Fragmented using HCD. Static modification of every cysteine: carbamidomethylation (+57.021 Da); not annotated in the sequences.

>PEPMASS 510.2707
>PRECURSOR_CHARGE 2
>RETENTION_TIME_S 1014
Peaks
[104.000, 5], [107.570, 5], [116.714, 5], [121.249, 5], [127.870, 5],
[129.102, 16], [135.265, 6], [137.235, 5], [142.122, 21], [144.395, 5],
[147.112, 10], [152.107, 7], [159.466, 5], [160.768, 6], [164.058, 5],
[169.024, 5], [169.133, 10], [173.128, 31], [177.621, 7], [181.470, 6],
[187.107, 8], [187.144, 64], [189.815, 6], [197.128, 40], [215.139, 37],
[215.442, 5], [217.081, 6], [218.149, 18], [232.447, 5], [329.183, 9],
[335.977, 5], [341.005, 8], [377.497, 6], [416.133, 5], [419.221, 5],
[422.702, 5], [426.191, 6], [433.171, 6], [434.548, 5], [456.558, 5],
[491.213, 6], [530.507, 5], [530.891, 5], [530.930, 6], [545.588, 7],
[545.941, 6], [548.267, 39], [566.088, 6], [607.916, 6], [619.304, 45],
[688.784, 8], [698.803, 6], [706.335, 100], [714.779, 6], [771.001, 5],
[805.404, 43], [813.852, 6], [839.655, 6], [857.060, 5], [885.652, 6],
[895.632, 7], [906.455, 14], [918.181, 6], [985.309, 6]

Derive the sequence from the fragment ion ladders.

Precursor: m/z 510.2707; charge: 2+; neutral mass: 1018.527 Da.

We read the y series from the C-terminus, starting from water plus a proton (19.018):
y1 147.112: +128.094 = K
y2 218.149: +71.037 = A
y? 548.267: +330.118 = an unread stretch
y? 619.304: +71.037 = A
y? 706.335: +87.031 = S
y? 805.404: +99.069 = V
y? 906.455: +101.051 = T
MH+ exceeds the last y ion by 113.08, corresponding to L/I

That gives LTVSA[gap 330.118]AK; these steps do not settle the rest. Read L as L or I.

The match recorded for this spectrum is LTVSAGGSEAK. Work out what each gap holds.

330.118: GGSE, 330.118 by calculation
Total: 1018.529 Da calculated, 1018.527 Da from the precursor.

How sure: 99%
Interpreted peaks:
- y1-H2O, 129.10
- y1, 147.11
- internal VS, 187.11
- a2, 187.14
- b2-H2O, 197.13
- b2, 215.14
- internal SE, 217.08
- y2, 218.15
- y3-H2O, 329.18
- y6, 548.27
- y7, 619.30
- y8, 706.34
- y9, 805.40
- y10, 906.46